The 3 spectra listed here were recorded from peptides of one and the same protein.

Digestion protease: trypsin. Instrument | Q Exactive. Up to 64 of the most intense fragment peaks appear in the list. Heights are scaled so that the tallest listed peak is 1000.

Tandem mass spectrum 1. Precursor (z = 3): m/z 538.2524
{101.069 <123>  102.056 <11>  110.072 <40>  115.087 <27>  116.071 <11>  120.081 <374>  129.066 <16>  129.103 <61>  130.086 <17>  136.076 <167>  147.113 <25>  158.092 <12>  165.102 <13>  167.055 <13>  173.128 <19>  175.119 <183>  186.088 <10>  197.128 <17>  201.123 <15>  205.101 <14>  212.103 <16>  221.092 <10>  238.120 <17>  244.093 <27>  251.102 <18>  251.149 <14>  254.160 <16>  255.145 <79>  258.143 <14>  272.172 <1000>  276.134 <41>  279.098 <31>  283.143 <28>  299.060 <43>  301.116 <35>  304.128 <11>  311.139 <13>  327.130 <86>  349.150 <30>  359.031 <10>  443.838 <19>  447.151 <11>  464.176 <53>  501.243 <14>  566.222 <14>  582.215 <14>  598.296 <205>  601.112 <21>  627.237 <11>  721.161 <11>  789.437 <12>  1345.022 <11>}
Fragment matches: {"101.069": "imm(Q)", "120.081": "imm(F)", "136.076": "imm(Y)", "158.092": "y1-NH3", "175.119": "y1", "186.088": "int GQ", "212.103": "int PN", "221.092": "b2", "244.093": "int QD", "251.102": "int DY-CO", "254.160": "y2-H2O", "255.145": "y2-NH3", "272.172": "y2", "276.134": "int FQ", "279.098": "int DY", "283.143": "int YF-CO", "301.116": "int GQD", "311.139": "int YF", "327.130": "int PND", "349.150": "b3", "447.151": "b4-NH3", "464.176": "b4", "501.243": "y4", "598.296": "y5", "627.237": "b5"}
Likeliest peptide: YGQDYFQIPNDPR
Estimated confidence: 0.99

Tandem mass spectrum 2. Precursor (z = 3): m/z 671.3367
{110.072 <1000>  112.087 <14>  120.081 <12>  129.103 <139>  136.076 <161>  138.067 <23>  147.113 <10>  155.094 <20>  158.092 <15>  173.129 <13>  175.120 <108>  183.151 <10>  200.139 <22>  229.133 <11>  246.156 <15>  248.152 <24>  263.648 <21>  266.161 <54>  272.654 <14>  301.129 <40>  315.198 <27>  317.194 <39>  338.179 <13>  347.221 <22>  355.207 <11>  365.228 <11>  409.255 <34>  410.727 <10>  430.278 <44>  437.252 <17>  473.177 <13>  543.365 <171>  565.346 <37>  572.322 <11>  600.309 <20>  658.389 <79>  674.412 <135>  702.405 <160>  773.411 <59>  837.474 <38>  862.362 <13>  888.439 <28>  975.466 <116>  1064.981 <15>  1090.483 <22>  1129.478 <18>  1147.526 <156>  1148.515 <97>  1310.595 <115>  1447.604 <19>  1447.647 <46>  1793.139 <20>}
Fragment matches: {"110.072": "imm(H)", "112.087": "imm(R-NH3)", "136.076": "imm(Y)", "158.092": "y1-NH3", "175.120": "y1", "229.133": "y2-NH3", "246.156": "y2", "248.152": "b2-H2O", "266.161": "b2", "301.129": "int HY", "317.194": "y3", "347.221": "b3-H2O", "365.228": "b3", "430.278": "y4", "437.252": "int VSIH", "473.177": "int HYGD", "543.365": "y5", "565.346": "b5", "658.389": "y6", "674.412": "a6", "702.405": "b6", "773.411": "y7", "888.439": "y8", "975.466": "y9", "1147.526": "y11", "1310.595": "y12", "1447.647": "y13"}
Likeliest peptide: HKVSIHYGDSDDDILAAR
Estimated confidence: 0.99

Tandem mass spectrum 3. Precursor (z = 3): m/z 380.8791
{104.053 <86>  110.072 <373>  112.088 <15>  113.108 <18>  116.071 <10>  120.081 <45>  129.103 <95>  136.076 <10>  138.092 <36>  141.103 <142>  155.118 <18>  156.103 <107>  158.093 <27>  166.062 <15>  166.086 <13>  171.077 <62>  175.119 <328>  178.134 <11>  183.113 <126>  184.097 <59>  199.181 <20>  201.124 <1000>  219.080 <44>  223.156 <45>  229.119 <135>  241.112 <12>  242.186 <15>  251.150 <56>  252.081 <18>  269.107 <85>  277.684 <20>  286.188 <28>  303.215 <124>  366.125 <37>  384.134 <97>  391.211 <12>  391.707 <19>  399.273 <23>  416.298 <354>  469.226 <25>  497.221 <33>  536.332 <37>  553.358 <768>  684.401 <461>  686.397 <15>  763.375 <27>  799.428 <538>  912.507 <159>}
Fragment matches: {"104.053": "imm(M)", "110.072": "imm(H)", "112.088": "imm(R-NH3)", "158.093": "y1-NH3", "175.119": "y1", "201.124": "a2", "223.156": "int HL-CO", "229.119": "b2", "241.112": "int MH-CO", "242.186": "int LK", "251.150": "int HL", "269.107": "int MH", "286.188": "y2-NH3", "303.215": "y2", "384.134": "int DMH", "391.211": "y6-H2O^2+", "391.707": "y6-NH3^2+", "399.273": "y3-NH3", "416.298": "y3", "497.221": "int IDMH", "536.332": "y4-NH3", "553.358": "y4", "684.401": "y5", "799.428": "y6", "912.507": "y7"}
Likeliest peptide: DLIDMHLKR
Estimated confidence: 0.99

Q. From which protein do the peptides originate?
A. Class B acid phosphatase (aphA, A0A0B7GUH3, Treponema phagedenis).

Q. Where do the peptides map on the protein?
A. YGQDYFQIPNDPR (87-99), DLIDMHLKR (130-138), HKVSIHYGDSDDDILAAR (200-217).

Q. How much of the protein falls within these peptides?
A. 16%, that is 40 of 252 residues.